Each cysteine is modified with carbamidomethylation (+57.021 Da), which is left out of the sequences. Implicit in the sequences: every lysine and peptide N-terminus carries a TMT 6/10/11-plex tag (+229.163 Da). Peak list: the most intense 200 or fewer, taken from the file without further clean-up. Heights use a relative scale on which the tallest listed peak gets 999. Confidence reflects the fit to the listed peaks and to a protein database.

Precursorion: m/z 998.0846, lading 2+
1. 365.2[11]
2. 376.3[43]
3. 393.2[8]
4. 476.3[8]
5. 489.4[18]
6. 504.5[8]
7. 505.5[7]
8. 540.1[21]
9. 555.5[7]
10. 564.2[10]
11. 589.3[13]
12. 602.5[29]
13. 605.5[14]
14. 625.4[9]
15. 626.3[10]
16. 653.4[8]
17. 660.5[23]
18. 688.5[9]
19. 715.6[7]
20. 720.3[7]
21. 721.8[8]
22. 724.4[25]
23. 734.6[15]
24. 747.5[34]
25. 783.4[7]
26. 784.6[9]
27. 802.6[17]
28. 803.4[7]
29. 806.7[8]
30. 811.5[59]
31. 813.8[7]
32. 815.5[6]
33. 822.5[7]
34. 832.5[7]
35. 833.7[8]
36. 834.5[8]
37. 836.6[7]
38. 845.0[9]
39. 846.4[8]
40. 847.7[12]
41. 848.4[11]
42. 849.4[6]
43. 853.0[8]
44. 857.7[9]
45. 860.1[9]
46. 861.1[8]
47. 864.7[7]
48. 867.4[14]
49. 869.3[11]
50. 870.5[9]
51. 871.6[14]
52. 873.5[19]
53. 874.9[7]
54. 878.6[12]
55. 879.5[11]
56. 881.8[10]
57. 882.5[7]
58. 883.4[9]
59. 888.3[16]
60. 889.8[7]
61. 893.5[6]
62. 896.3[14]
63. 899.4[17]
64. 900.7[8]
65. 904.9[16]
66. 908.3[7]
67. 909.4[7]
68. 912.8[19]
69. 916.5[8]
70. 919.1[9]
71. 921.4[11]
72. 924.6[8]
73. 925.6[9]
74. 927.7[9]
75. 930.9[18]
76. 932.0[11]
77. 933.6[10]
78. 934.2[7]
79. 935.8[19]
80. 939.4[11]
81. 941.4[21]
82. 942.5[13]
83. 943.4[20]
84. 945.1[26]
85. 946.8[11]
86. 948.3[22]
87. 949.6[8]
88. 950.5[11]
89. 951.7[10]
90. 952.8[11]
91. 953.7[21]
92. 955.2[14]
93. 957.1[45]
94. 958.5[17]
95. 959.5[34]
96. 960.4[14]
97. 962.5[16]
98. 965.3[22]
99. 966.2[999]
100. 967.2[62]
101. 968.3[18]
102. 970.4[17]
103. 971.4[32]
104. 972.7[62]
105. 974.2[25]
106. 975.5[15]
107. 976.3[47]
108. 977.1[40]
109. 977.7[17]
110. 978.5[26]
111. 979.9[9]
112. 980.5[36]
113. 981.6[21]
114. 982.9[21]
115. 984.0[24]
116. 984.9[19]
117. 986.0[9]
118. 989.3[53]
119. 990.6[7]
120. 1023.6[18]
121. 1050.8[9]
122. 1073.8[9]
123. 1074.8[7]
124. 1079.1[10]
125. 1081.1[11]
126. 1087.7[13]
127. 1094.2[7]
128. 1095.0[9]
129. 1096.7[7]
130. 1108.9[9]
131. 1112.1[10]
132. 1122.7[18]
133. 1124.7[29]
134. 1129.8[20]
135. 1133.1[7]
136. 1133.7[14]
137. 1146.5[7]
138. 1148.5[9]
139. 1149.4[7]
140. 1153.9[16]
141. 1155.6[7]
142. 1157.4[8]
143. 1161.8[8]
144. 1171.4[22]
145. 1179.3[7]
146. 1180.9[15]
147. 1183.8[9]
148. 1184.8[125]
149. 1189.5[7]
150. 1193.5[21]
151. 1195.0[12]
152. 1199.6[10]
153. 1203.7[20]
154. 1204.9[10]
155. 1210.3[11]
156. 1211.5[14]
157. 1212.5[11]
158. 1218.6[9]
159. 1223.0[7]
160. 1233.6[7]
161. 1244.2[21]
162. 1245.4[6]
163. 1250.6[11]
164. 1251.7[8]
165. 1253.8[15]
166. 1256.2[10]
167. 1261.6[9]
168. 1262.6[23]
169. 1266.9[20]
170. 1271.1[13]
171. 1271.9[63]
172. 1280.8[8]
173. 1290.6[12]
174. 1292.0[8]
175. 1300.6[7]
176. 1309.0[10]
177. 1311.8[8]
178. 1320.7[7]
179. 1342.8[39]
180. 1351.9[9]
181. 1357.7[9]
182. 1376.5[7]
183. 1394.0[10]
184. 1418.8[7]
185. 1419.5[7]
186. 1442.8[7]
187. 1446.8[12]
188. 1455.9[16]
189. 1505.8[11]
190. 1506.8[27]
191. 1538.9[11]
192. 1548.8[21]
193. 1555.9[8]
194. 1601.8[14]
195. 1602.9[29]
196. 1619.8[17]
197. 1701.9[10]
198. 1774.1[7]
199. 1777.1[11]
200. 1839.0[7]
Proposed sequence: YM(+15.99)LASPDVASILLK
Probability: 99%
Could also be: none
Modifications: oxidation on M2 | Calculated monoisotopic mass: 1994.1528 Da | Explained intensity: 14% | Cleavages seen: 8 of 13 | Source protein: Sodium/myo-inositol cotransporter (Slc5a3, Q9JKZ2) | Species: Mus musculus | Measured neutral mass: 1994.155 Da
Peak labels:
  376.3 y1
  602.5 y3
  972.7 y7
  1184.8 y9
  1271.9 y10
  1342.8 y11
  724.4 b4
  811.5 b5
  1193.5 b9
  1506.8 b12
  1262.6 b10-H2O
  989.3 prec-H2O^2+

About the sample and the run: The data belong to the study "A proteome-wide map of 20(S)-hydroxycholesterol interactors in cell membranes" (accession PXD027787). Source species: Mus musculus. Experimental condition: strain: NIH3T3; material: cell lysate; extract: biotinylated 20(S)-hydroxycholesterol probe pulldown; method: TMT6plex labelling, real-time search. Digestion of the proteins employed trypsin. Ions fragmented via CID. MS2 resolution: low (0.5 m/z tolerance).